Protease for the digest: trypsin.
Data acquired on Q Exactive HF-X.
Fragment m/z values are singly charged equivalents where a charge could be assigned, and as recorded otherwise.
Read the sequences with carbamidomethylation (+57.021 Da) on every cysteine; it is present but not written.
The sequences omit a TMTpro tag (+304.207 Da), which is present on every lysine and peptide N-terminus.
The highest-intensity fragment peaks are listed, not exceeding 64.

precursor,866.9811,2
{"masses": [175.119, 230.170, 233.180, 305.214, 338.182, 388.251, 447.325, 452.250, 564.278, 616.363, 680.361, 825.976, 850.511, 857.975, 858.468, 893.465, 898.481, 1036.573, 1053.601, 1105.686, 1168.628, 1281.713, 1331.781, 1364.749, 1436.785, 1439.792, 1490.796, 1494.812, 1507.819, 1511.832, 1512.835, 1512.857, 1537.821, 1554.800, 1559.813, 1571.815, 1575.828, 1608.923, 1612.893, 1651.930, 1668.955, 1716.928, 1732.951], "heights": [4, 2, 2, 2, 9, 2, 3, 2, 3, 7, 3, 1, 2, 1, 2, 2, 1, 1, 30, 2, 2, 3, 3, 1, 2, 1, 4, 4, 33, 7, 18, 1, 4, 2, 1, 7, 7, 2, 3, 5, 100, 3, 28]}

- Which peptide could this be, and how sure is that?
  1. M(+15.99)IDGKPEYR [0.99]

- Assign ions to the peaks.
  y1 = 175.119, intact tag = 305.214, y2 = 338.182, b1 = 452.250, y4 = 564.278, b3-CH4SO = 616.363, b3 = 680.361, p-H2O 2+ = 857.975, p-NH3 2+ = 858.468, y6-NH3 = 1036.573, y6 = 1053.601, b5-CH4SO = 1105.686, y7 = 1168.628, y8 = 1281.713, b7-CH4SO = 1331.781, p = 1732.951

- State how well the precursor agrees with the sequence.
  Calculated m/z 866.9810 implies an error of +0.1 ppm.

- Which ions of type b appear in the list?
  b1 and b3.

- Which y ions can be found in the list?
  y1, y2, y4, y6, y7 and y8.